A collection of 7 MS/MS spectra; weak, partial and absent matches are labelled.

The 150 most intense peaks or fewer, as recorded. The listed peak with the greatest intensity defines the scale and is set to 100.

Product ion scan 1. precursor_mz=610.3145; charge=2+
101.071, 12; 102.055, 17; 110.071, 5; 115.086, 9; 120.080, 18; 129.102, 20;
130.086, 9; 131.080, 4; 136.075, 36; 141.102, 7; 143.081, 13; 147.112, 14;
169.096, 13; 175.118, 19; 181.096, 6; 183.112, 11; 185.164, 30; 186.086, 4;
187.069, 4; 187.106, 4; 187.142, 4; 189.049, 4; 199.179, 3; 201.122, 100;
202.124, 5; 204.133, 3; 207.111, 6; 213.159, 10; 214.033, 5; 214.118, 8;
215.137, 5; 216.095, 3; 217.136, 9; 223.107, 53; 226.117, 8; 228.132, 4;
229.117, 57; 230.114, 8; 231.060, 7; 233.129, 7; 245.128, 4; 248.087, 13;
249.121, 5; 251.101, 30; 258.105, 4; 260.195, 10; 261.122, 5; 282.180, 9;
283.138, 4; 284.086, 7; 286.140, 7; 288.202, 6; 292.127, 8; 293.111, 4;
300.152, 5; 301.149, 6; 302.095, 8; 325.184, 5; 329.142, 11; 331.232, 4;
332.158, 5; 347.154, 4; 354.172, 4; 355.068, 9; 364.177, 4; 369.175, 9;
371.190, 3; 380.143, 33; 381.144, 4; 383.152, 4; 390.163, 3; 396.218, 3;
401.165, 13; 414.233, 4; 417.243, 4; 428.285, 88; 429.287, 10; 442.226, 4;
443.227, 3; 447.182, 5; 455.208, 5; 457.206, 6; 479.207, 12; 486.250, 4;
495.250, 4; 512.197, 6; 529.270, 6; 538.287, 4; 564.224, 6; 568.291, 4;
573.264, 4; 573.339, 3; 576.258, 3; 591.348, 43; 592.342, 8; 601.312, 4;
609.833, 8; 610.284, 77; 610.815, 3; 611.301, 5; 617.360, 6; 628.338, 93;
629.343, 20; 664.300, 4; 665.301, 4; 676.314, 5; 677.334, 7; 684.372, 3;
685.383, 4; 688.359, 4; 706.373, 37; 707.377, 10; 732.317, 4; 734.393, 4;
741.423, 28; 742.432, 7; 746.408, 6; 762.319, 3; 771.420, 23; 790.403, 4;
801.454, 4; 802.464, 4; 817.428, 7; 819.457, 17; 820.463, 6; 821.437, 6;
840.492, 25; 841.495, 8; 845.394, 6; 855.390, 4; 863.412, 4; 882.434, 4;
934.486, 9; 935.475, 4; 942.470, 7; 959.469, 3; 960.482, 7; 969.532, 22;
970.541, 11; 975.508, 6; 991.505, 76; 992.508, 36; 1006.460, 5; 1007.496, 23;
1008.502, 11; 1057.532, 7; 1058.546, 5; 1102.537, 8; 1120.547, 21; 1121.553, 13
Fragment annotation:
147.112,y1 +K
260.195,y2 +L
331.232,y3 +A
428.285,y4 +P
591.348,y5 +Y
706.373,y6 +D
819.457,y7 +I
934.486,y8 +D
991.505,y9 +G
1120.547,y10 +E
229.117,b2 +VE
286.140,b3 +G
401.165,b4 +D
129.102,y1-H2O
130.086,y1-NH3
688.359,y6-H2O
801.454,y7-H2O
1102.537,y10-H2O
383.152,b4-H2O
201.122,a2
601.312,prec-H2O++
282.180,internal-PAL
284.086,internal-EGD-H2O
302.095,internal-EGD
332.158,internal-YPA
102.055,imm E
136.075,imm Y
202.124,a2 M+1
429.287,y4 M+1
707.377,y6 M+1
802.464,y7-H2O M+1
820.463,y7 M+1
992.508,y9 M+1
1121.553,y10 M+1
Leading candidate: VEGDIDYPALK, 50% or VEGDLDYPALK, 50%
I/L variants: identical fragment masses.

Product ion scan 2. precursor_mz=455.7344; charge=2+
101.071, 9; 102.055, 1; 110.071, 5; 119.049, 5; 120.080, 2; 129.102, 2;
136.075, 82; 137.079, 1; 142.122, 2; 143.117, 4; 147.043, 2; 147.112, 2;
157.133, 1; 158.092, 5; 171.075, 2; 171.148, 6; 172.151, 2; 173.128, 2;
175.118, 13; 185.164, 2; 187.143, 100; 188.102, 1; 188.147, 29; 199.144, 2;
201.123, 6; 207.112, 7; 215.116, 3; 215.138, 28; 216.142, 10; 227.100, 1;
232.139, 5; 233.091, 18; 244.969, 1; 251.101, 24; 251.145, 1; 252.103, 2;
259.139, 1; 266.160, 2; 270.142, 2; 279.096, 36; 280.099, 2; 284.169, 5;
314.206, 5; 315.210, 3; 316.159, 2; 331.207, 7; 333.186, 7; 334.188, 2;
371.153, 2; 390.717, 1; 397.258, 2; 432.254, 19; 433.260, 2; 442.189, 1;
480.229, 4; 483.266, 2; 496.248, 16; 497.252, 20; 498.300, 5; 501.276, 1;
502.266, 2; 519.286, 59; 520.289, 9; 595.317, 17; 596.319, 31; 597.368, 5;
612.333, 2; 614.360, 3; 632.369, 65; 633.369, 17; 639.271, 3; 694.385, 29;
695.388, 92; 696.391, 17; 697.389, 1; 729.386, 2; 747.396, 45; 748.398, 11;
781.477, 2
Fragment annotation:
175.118,y1 +R
232.139,y2 +G
331.207,y3 +V
432.254,y4 +T
519.286,y5 +S
632.369,y6 +L
747.396,y7 +D
279.096,b2 +YD
158.092,y1-NH3
215.116,y2-NH3
501.276,y5-H2O
614.360,y6-H2O
729.386,y7-H2O
251.101,a2
173.128,internal-LS-CO
201.123,internal-LS
136.075,imm Y
137.079,imm Y M+1
252.103,a2 M+1
280.099,b2 M+1
433.260,y4 M+1
520.289,y5 M+1
633.369,y6 M+1
748.398,y7 M+1
Leading candidate: YDLSTVGR, 99%
Elemental formula: C39H63N11O14 | Calculated mass: 909.4556 Da | Bond coverage: 7 of 7 | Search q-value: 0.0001 | Protein: DNA-directed RNA polymerase subunit beta (rpoB, Q9KV30) | Location: 395-402 | Protein's organism: Vibrio cholerae

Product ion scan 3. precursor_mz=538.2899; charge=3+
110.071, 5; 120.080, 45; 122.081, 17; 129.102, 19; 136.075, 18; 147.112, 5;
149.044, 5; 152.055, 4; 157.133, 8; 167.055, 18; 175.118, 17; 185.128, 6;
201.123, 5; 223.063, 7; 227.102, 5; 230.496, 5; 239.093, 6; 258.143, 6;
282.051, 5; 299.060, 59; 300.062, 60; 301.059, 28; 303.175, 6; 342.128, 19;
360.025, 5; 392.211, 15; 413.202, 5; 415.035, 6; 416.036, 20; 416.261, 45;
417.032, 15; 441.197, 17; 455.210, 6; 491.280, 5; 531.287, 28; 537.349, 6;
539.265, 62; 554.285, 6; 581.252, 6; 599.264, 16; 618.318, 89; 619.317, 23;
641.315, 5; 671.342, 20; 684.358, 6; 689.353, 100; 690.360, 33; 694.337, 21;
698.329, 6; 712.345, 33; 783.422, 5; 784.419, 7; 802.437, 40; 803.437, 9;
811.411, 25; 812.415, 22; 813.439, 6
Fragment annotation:
175.118,y1 +R
303.175,y2 +Q
416.261,y3 +L
531.287,y4 +D
618.318,y5 +S
689.353,y6 +A
802.437,y7 +I
455.210,b4
554.285,b5 +V
641.315,b6 +S
712.345,b7 +A
811.411,b8 +V
671.342,y6-H2O
784.419,y7-H2O
694.337,b7-H2O
783.422,a8
157.133,internal-IA-CO
185.128,internal-IA
227.102,internal-PE
258.143,internal-VSA
342.128,internal-PED
441.197,internal-PEDV
599.264,internal-PEDVSA
619.317,y5 M+1
690.360,y6 M+1
803.437,y7 M+1
812.415,b8 M+1
Leading candidate: LPEDVSAVIASDLQR, 99%
Elemental formula: C69H117N19O25 | Calculated mass: 1611.8468 Da | Bond coverage: 11 of 14 | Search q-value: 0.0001 | Protein: Tol-Pal system protein TolB (tolB, Q9KR11) | Location: 51-65 | Protein's organism: Vibrio cholerae

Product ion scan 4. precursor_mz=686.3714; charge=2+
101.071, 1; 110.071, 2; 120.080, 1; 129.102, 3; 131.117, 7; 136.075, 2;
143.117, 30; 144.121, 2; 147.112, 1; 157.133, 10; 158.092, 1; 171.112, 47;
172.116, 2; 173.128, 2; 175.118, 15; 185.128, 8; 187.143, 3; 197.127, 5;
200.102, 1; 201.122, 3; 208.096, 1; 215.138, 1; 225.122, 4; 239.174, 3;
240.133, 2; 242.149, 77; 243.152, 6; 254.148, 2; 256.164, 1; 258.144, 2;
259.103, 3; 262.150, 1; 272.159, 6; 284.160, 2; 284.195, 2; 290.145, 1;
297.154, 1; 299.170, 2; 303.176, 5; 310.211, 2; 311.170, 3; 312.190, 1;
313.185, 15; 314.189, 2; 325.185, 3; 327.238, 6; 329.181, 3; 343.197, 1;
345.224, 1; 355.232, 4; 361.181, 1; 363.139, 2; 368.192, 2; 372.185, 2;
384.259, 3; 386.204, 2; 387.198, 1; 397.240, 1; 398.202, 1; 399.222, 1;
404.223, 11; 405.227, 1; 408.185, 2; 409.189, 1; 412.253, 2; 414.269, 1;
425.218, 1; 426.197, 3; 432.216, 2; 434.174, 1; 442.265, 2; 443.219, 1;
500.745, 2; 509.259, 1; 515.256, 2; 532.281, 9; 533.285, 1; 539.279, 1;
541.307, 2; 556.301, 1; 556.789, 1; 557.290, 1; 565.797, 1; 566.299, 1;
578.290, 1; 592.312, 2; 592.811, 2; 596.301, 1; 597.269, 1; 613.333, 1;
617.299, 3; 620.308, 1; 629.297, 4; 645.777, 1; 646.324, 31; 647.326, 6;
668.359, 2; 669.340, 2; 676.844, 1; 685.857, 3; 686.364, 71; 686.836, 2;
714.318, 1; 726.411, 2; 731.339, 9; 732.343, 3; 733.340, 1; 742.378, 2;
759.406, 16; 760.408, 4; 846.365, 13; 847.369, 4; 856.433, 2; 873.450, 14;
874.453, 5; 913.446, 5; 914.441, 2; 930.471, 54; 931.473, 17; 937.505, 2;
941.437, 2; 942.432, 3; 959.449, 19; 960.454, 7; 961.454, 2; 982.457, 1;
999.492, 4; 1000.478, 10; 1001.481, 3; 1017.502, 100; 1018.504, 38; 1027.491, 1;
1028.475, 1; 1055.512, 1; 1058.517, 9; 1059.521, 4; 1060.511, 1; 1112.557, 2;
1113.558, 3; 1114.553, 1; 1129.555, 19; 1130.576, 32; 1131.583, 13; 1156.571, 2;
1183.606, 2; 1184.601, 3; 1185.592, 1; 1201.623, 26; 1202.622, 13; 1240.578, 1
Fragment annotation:
175.118,y1 +R
303.176,y2 +Q
404.223,y3 +T
532.281,y4 +Q
646.324,y5 +N
759.406,y6 +L
873.450,y7 +N
930.471,y8 +G
1017.502,y9 +S
509.259,y9++
1130.576,y10 +L
565.797,y10++
1201.623,y11 +A
171.112,b2 +AV
242.149,b3 +A
355.232,b4 +L
442.265,b5 +S
613.333,b7 +GN
726.411,b8 +L
158.092,y1-NH3
387.198,y3-NH3
515.256,y4-NH3
629.297,y5-NH3
742.378,y6-NH3
913.446,y8-NH3
999.492,y9-H2O
1000.478,y9-NH3
500.745,y9-NH3++
1113.558,y10-NH3
556.789,y10-H2O++
1183.606,y11-H2O
1184.601,y11-NH3
592.312,y11-H2O++
596.301,b7-NH3
143.117,a2
327.238,a4
414.269,a5
686.364,prec++
157.133,internal-AL-CO
173.128,internal-LS-CO
185.128,internal-AL
201.122,internal-LS
240.133,internal-LSG-H2O
254.148,internal-ALS-H2O
258.144,internal-LSG
259.103,internal-SGN
272.159,internal-ALS
284.195,internal-VAL
329.181,internal-ALSG
372.185,internal-LSGN
101.071,imm Q
144.121,a2 M+1
172.116,b2 M+1
243.152,b3 M+1
405.227,y3 M+1
533.285,y4 M+1
557.290,y10-H2O++ M+1
566.299,y10++ M+1
592.811,y11-H2O++ M+1
647.326,y5 M+1
760.408,y6 M+1
874.453,y7 M+1
931.473,y8 M+1
1001.481,y9-NH3 M+1
1018.504,y9 M+1
1114.553,y10-NH3 M+1
1131.583,y10 M+1
1202.622,y11 M+1
Leading candidate: AVALSGNLNQTQR, 99%
Elemental formula: C56H98N20O20 | Calculated mass: 1370.7266 Da | Bond coverage: 11 of 12 | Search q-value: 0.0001 | Protein: ATP-dependent RNA helicase, DEAD box family (VC_A0061, Q9KNA4) | Location: 277-289 | Protein's organism: Vibrio cholerae

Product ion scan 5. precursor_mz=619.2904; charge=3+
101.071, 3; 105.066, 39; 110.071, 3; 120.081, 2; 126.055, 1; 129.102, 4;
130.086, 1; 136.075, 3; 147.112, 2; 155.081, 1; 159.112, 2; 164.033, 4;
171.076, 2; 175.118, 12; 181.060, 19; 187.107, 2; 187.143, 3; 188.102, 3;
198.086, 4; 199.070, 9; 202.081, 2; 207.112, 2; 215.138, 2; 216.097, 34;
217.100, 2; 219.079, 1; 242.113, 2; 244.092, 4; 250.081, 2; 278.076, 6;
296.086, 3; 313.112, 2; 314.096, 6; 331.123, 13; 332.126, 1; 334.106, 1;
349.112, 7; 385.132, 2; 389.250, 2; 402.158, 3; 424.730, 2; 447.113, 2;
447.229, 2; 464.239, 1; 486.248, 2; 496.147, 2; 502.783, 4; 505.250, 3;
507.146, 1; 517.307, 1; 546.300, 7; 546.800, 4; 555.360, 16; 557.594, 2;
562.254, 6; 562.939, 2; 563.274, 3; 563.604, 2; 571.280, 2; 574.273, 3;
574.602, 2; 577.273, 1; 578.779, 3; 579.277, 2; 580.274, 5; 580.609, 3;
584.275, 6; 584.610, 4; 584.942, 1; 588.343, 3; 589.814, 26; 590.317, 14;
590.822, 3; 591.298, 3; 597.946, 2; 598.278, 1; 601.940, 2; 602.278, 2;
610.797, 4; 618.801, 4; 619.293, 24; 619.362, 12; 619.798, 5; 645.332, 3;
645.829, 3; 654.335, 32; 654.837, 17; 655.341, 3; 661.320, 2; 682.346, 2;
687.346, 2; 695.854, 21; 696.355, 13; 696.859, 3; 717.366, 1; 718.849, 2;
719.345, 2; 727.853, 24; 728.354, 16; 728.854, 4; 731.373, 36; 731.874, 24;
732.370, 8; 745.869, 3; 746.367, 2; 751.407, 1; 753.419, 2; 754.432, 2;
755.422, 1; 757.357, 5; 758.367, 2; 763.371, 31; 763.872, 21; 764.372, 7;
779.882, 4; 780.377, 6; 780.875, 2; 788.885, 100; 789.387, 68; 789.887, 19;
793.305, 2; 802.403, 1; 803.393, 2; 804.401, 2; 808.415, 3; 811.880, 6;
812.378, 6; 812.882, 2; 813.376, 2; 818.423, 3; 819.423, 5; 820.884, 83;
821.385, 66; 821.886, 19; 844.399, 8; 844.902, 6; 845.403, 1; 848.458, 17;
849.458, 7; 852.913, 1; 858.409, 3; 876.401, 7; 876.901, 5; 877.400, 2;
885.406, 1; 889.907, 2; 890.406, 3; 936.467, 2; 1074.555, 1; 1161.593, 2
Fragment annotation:
175.118,y1 +R
389.250,y3 +TI
517.307,y4 +Q
588.343,y5 +A
751.407,y6 +Y
848.458,y7 +P
424.730,y7++
502.783,y8++ +R
546.300,y9++ +S
589.814,y10++ +S
654.335,y11++ +E
727.853,y12++ +M[Oxidation]
763.371,y13++ +A
820.884,y14++ +D
216.097,b2 +SQ
331.123,b3 +D
402.158,b4 +A
1074.555,y9-NH3
1161.593,y10-NH3
645.332,y11-H2O++
695.854,y12-CH4SO++
718.849,y12-H2O++
731.373,y13-CH4SO++
788.885,y14-CH4SO++
811.880,y14-H2O++
876.401,y15-NH3++
198.086,b2-H2O
199.070,b2-NH3
313.112,b3-H2O
314.096,b3-NH3
385.132,b4-NH3
188.102,a2
619.293,prec+++
187.143,internal-TI-CO
215.138,internal-TI
219.079,internal-AM[Oxidation]
244.092,internal-QD
334.106,internal-DAM[Oxidation]
101.071,imm Q
136.075,imm Y
217.100,b2 M+1
332.126,b3 M+1
546.800,y9++ M+1
590.317,y10++ M+1
590.822,y10++ M+2
645.829,y11-H2O++ M+1
654.837,y11++ M+1
655.341,y11++ M+2
696.355,y12-CH4SO++ M+1
696.859,y12-CH4SO++ M+2
719.345,y12-H2O++ M+1
728.354,y12++ M+1
728.854,y12++ M+2
731.874,y13-CH4SO++ M+1
732.370,y13-CH4SO++ M+2
763.872,y13++ M+1
764.372,y13++ M+2
789.387,y14-CH4SO++ M+1
789.887,y14-CH4SO++ M+2
812.378,y14-H2O++ M+1
812.882,y14-H2O++ M+2
821.385,y14++ M+1
821.886,y14++ M+2
849.458,y7 M+1
876.901,y15-NH3++ M+1
877.400,y15-NH3++ M+2
Leading candidate: SQDAM[Oxidation]ESSRPYAQTIR, 99%
Elemental formula: C75H122N24O29S | Calculated mass: 1854.8530 Da | Bond coverage: 13 of 15 | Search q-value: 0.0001 | Protein: ATP synthase gamma chain (atpG, Q9KNH4) | Location: 35-50 | Protein's organism: Vibrio cholerae

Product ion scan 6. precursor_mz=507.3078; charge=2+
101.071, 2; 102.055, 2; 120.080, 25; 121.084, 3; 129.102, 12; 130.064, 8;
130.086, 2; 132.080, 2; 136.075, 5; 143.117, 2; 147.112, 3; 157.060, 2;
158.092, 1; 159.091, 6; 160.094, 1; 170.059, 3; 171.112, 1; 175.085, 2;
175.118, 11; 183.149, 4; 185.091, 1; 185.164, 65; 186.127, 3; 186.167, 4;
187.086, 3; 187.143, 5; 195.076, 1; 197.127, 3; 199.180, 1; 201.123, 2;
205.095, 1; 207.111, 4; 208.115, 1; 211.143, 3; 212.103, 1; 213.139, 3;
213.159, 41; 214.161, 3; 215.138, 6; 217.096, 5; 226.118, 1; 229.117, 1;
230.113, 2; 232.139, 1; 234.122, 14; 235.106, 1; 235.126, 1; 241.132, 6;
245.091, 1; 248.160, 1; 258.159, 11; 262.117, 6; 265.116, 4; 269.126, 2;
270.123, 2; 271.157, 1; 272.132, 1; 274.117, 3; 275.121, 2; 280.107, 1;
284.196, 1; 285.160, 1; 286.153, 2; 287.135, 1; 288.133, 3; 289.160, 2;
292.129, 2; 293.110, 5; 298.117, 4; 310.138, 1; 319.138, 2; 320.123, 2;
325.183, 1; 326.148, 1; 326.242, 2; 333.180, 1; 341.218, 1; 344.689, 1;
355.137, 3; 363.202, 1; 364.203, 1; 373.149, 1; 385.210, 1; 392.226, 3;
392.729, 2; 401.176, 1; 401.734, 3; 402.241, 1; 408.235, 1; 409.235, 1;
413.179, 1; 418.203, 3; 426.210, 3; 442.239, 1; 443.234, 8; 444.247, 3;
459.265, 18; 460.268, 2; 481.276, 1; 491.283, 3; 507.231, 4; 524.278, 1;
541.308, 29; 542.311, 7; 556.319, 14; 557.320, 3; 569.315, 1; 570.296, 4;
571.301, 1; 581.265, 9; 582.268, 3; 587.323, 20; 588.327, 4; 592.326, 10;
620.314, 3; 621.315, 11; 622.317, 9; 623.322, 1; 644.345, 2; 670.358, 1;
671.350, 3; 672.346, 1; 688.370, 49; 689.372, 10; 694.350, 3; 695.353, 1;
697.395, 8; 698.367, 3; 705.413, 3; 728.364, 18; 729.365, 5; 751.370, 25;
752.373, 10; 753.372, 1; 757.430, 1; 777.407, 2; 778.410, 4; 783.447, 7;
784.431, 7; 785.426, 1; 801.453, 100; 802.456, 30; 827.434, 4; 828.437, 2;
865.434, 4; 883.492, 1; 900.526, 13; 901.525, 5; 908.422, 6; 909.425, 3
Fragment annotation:
175.118,y1 +R
289.160,y2 +N
402.241,y3 +L
459.265,y4 +G
587.323,y5 +Q
688.370,y6 +T
344.689,y6++
801.453,y7 +L
900.526,y8 +V
213.159,b2 +IV
326.242,b3 +L
158.092,y1-NH3
272.132,y2-NH3
442.239,y4-NH3
570.296,y5-NH3
670.358,y6-H2O
671.350,y6-NH3
783.447,y7-H2O
784.431,y7-NH3
392.226,y7-H2O++
883.492,y8-NH3
185.164,a2
143.117,internal-GL-CO
171.112,internal-GL
187.143,internal-LT-CO
197.127,internal-LT-H2O
212.103,internal-TQ-H2O
215.138,internal-LT
230.113,internal-TQ
287.135,internal-TQG
101.071,imm Q
186.167,a2 M+1
214.161,b2 M+1
392.729,y7-H2O++ M+1
460.268,y4 M+1
571.301,y5-NH3 M+1
588.327,y5 M+1
689.372,y6 M+1
802.456,y7 M+1
901.525,y8 M+1
Leading candidate: IVLTQGLNR, 99%
Elemental formula: C44H80N14O13 | Calculated mass: 1012.6029 Da | Bond coverage: 8 of 8 | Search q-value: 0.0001 | Protein: Pseudouridine synthase (VC_2223, Q9KPY9) | Location: 189-197 | Protein's organism: Vibrio cholerae

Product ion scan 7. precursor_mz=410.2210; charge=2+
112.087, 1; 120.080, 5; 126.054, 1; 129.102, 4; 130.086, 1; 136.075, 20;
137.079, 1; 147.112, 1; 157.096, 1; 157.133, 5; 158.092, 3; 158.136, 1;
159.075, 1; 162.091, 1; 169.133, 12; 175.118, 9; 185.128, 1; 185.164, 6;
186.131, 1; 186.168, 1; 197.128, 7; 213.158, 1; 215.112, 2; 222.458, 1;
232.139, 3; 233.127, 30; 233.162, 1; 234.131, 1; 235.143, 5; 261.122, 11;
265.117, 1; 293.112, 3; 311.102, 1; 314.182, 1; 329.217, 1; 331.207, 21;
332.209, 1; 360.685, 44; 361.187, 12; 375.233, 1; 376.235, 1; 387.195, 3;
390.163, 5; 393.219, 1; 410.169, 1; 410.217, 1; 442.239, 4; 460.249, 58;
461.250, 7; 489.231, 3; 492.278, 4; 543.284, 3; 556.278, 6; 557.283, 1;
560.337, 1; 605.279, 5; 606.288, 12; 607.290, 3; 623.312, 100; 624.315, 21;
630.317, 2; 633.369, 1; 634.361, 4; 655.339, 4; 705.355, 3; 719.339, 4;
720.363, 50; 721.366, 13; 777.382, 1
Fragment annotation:
175.118,y1 +R
232.139,y2 +G
331.207,y3 +V
460.249,y4 +E
623.312,y5 +Y
720.363,y6 +P
360.685,y6++
197.128,b2 +VP
489.231,b4 +YE
158.092,y1-NH3
215.112,y2-NH3
314.182,y3-NH3
442.239,y4-H2O
606.288,y5-NH3
169.133,a2
410.217,prec++
129.102,internal-VG-CO
157.096,internal-VG
233.127,internal-PY-CO
261.122,internal-PY
265.117,internal-YE-CO
293.112,internal-YE
390.163,internal-PYE
112.087,imm R-NH3
136.075,imm Y
137.079,imm Y M+1
234.131,internal-PY-CO M+1
332.209,y3 M+1
361.187,y6++ M+1
461.250,y4 M+1
607.290,y5-NH3 M+1
624.315,y5 M+1
721.366,y6 M+1
Leading candidate: VPYEVGR, 99%
Elemental formula: C37H58N10O11 | Calculated mass: 818.4287 Da | Bond coverage: 6 of 6 | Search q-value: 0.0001 | Protein: Soluble pyridine nucleotide transhydrogenase (sthA, P50529) | Location: 371-377 | Protein's organism: Vibrio cholerae

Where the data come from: Sample: Vibrio cholerae O1 biovar El Tor str. N16961. Conditions of this sample: material: cell lysate immunoprecipitate; genotype: wild type with SPA-tagged vcdP over-expression plasmid; treatment: anti-FLAG pull-down; medium: LB; time: mid-log phase. The protease here was trypsin. Spectra from Q Exactive Plus, fragmentation method HCD.